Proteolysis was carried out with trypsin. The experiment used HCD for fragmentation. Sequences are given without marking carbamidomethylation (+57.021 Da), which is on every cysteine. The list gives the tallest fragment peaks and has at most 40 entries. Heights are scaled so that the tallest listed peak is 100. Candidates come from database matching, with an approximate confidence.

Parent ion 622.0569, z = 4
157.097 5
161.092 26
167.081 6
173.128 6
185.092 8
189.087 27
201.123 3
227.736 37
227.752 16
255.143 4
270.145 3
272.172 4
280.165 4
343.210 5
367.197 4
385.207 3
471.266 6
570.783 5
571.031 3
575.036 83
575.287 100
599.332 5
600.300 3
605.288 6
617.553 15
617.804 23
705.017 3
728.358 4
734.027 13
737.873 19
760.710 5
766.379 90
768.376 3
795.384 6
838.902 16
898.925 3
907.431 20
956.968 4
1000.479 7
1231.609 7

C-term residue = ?
R = arginine.

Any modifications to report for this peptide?
No.

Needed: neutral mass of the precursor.
2484.198 Da, the result of (m/z minus 1.00728) times 4.

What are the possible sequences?
STPSLSVHSDSRPPSSTYQQAPR
Match probability: 0.99

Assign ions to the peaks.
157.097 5 internal-PS-CO
161.092 26 a2
167.081 6 internal-PS-H2O
173.128 6 internal-SL-CO
185.092 8 internal-PS
189.087 27 b2
201.123 3 internal-SL
227.736 37 n/a
227.752 16 n/a
255.143 4 y2-NH3
270.145 3 n/a
272.172 4 y2
280.165 4 n/a
343.210 5 y3
367.197 4 n/a
385.207 3 internal-PSLS
471.266 6 y4
570.783 5 n/a
571.031 3 n/a
575.036 83 y21++++
575.287 100 b17+++
599.332 5 y5
600.300 3 y22++++
605.288 6 y16+++
617.553 15 prec-H2O++++
617.804 23 prec-NH3++++
705.017 3 y19+++
728.358 4 n/a
734.027 13 y20+++
737.873 19 y13++
760.710 5 n/a
766.379 90 y21+++
768.376 3 b15++
795.384 6 y14++
838.902 16 y15++
898.925 3 y16-NH3++
907.431 20 y16++
956.968 4 y17++
1000.479 7 y18++
1231.609 7 y11